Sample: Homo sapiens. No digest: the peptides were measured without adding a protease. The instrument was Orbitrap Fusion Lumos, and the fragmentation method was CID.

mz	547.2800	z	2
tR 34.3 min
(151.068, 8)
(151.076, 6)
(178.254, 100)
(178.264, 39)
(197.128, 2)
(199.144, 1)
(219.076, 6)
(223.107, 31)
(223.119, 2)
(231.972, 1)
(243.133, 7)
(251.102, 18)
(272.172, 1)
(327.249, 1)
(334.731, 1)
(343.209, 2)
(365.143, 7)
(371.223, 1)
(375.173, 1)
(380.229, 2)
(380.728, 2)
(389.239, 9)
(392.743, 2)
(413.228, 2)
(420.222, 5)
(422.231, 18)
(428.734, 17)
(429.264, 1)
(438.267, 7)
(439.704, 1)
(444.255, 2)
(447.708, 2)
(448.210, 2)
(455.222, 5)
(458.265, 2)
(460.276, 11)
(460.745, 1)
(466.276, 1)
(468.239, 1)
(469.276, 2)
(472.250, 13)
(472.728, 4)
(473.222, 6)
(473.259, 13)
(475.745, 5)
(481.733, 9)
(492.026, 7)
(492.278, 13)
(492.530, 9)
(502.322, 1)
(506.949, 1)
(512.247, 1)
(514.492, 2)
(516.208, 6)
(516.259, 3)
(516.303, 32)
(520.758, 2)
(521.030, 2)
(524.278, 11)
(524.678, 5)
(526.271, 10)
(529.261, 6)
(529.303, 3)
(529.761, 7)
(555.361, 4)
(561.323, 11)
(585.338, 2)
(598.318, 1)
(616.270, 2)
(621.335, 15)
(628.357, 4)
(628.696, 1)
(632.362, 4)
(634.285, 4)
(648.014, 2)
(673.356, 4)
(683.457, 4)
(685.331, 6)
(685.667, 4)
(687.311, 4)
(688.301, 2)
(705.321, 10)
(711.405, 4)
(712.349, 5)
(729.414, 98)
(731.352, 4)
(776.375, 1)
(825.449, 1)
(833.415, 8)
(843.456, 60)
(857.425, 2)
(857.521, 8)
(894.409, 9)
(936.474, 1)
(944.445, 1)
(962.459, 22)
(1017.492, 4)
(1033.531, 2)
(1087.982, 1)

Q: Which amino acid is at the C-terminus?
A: That is leucine or isoleucine (L/I).

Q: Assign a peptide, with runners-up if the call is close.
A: SYNPATAKEI [99%]

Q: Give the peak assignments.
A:
729.414: y7
843.456: y8
223.107: a2
962.459: b9
422.231: y8^2+
251.102: b2
561.323: y5
460.276: y4
705.321: b7
389.239: y3
481.733: b9^2+
833.415: b8
365.143: b3
243.133: y2-H2O
516.208: b5-NH3
473.222: b9-NH3^2+
472.728: b9-H2O^2+
687.311: b7-H2O
711.405: y7-H2O
634.285: b6
632.362: y6
469.276: internal-PATAK
413.228: y8-H2O^2+
688.301: b7-NH3
616.270: b6-H2O
944.445: b9-H2O
598.318: internal-PATAKE
825.449: y8-H2O